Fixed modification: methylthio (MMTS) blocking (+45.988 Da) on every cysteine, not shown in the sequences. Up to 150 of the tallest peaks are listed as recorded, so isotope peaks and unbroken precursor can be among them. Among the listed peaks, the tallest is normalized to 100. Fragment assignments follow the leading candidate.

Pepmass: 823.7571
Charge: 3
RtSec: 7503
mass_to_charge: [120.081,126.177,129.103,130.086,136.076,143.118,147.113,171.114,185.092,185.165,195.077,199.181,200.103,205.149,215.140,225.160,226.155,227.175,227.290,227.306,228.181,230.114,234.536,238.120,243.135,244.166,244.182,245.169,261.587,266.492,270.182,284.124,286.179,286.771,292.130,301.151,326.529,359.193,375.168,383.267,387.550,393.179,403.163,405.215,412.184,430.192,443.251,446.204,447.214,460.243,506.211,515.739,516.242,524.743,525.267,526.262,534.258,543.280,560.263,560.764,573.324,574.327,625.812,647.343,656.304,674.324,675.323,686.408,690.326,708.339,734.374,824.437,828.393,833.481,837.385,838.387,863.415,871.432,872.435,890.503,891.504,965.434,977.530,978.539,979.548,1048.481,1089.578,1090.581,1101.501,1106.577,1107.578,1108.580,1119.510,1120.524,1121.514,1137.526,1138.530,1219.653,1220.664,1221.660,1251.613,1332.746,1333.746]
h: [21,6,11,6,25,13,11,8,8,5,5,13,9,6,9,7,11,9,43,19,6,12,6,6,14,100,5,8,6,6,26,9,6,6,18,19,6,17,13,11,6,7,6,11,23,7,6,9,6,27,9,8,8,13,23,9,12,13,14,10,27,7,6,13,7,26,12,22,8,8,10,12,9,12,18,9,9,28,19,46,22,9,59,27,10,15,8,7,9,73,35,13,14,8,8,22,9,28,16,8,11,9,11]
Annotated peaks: y1 +K = 147.113, y2 +P = 244.166, y3 +D = 359.193, y4 +T = 460.243, y5 +L = 573.324, y6 +I = 686.408, y7 +F = 833.481, y8 +G = 890.503, y9 +S = 977.530, y10 +E = 1106.577, y11 +I = 1219.653, y12 +L = 1332.746, b4 = 430.192, b5 +L = 543.280, b6 +M = 674.324, b7 +Y = 837.385, b8 +Q = 965.434, b10 +TA = 1137.526, y1-H2O = 129.103, y1-NH3 = 130.086, y2-H2O = 226.155, b3-H2O = 284.124, b4-H2O = 412.184, b5-H2O = 525.267, b6-H2O = 656.304, b9-H2O = 1048.481, b10-H2O = 1119.510, int LI-CO = 199.181, int AQ = 200.103, int LT = 215.140, int LI = 227.175, int QT = 230.114, int IE = 243.135, int TAL = 286.179, int YQ = 292.130, int TAQ = 301.151, int YQT-H2O = 375.168, int YQT = 393.179, int SGFI = 405.215, int LIES = 443.251, Imm-F = 120.081, Imm-Y = 136.076, y2 13C = 245.169, y5 13C = 574.327, b6 13C = 675.323, b7 13C = 838.387, y8 13C = 891.504, y9 13C = 978.539, y9 13C2 = 979.548, y10 13C = 1107.578, y10 13C2 = 1108.580, b10 13C = 1138.530, y11 13C = 1220.664, y11 13C2 = 1221.660, y12 13C = 1333.746
What it could be: {"ETAQLMYQTALIESGFILTDPK": 0.50, "ETAQLMYQTALIESGFLLTDPK": 0.50}
I/L variants: identical fragment masses.

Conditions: Taxonomy: Arabidopsis thaliana. Sample details: strain: Col-0; material: seedlings, 7-day-old; extract: streptavidin pull-down of biotinylated proteins, on-bead trypsin digest. Enzymatic digestion was performed using trypsin. Mass spectrometer: Orbitrap Exploris 480. Fragmentation method: HCD.